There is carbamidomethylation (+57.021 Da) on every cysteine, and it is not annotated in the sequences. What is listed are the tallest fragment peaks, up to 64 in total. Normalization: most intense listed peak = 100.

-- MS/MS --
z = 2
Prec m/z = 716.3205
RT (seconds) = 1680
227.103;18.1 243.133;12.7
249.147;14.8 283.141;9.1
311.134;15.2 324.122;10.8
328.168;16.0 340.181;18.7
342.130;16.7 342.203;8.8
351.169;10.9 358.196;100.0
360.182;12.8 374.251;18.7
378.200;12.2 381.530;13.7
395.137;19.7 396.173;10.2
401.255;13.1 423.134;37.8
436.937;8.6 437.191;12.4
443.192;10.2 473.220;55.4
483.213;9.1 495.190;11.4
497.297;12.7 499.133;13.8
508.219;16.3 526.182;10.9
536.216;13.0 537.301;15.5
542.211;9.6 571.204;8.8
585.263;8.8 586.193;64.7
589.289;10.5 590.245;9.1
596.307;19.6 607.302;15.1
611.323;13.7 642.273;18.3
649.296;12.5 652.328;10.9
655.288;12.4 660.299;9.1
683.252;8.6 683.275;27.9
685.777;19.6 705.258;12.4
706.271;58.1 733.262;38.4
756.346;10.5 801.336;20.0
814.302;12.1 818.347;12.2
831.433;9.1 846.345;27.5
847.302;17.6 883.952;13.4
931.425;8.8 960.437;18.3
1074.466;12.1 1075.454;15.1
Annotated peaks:
y2-H2O 243.13
a2 283.14
b2 311.13
y3-H2O 340.18
int DPE 342.13
int LLD 342.20
y3 358.20
int FCD 423.13
y4 473.22
int CDFL 536.22
b4 586.19
b5 733.26
a6 818.35
b6 846.35
Candidate: YFCDFLLDPEI (probable, 90%)
Calculated mass: 1430.6428 Da | Mass error: -11.4 ppm | Matched intensity: 38% | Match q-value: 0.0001 | Source protein: Inactive metallocarboxypeptidase ECM14 (ECM14, P38836) | Species: Saccharomyces cerevisiae | Neutral mass: 1430.626 Da | Order not fixed by the main ion series: Y1-F2, C3-D4, P9-I11

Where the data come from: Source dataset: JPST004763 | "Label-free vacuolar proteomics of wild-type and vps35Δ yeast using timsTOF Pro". Sample organism: Saccharomyces cerevisiae. Recorded for this sample: strain: BY4741; material: isolated vacuoles; genotype: vps35 deletion; time: stationary phase. Enzyme used for proteolysis: trypsin. The mass spectrometer used for acquisition was timsTOF Pro.